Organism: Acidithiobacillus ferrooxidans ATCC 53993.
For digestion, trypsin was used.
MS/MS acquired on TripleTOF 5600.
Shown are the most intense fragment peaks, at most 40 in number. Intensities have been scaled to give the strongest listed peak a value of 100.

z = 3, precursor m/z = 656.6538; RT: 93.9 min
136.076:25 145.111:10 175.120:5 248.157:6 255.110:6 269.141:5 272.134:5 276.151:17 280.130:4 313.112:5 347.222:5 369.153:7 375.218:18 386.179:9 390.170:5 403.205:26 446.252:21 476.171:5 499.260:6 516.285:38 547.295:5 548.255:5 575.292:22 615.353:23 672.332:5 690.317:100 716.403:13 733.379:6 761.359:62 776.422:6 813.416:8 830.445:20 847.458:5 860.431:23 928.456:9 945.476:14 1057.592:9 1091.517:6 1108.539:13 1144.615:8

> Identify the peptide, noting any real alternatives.
[+144.1021]-MVAEDAVYDNTVLGGNR
Probability correct: 0.99
Other candidates: nothing close

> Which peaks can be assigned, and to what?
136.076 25 immonium Y
145.111 10 ?
175.120 5 y1
248.157 6 a1
255.110 6 ?
269.141 5 ?
272.134 5 y2-NH3
276.151 17 b1
280.130 4 ?
313.112 5 ?
347.222 5 a2
369.153 7 ?
375.218 18 b2
386.179 9 y4-NH3
390.170 5 ?
403.205 26 y4
446.252 21 b3
476.171 5 ?
499.260 6 y5-NH3
516.285 38 y5
547.295 5 ?
548.255 5 ?
575.292 22 b4
615.353 23 y6
672.332 5 ?
690.317 100 b5
716.403 13 y7
733.379 6 ?
761.359 62 b6
776.422 6 ?
813.416 8 y8-NH3
830.445 20 y8
847.458 5 ?
860.431 23 b7
928.456 9 y9-NH3
945.476 14 y9
1057.592 9 ?
1091.517 6 y10-NH3
1108.539 13 y10
1144.615 8 ?